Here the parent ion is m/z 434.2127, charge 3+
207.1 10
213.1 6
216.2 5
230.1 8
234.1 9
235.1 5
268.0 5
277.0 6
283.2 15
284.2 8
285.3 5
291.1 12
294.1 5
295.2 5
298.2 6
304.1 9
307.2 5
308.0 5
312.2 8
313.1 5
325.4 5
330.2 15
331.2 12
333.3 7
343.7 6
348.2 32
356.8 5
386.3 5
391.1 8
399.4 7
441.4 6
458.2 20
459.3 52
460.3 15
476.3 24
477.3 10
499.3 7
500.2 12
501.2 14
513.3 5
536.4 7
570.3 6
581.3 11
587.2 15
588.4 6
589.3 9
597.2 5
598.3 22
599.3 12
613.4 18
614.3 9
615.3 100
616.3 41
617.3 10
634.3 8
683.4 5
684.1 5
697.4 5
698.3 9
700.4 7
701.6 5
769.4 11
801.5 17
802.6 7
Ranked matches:
1. DNDRNPIQGGSK: 99%
Error: -0.4 ppm
Intensity explained: 56%
Bonds covered: 8 of 11
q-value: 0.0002
Ions assigned: 216.2 = y2-18 | 230.1 = b2 | 234.1 = y2 | 291.1 = y3 | 295.2 = y6^2 | 330.2 = y4-18 | 343.7 = y7^2 | 348.2 = y4 | 356.8 = b6^2 | 458.2 = y5-18 | 459.3 = y5-17 | 460.3 = y5-17+i | 476.3 = y5 | 501.2 = b4 | 536.4 = y10^2 | 587.2 = a5 | 589.3 = y6 | 597.2 = b5-18 | 598.3 = b5-17 | 615.3 = b5 | 616.3 = b5+i

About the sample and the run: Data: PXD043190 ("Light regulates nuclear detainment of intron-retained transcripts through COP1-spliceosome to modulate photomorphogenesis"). Material from Arabidopsis thaliana was analysed. Sample details: genotype: DCS6 overexpression (YFP tag); treatment: immunoprecipitation bait DCS6 (YFP tag). The proteins underwent trypsin digestion. The peptide ions were fragmented by HCD; the mass spectrometer was Orbitrap Fusion. The fragment scans are low resolution (about ±0.5 m/z).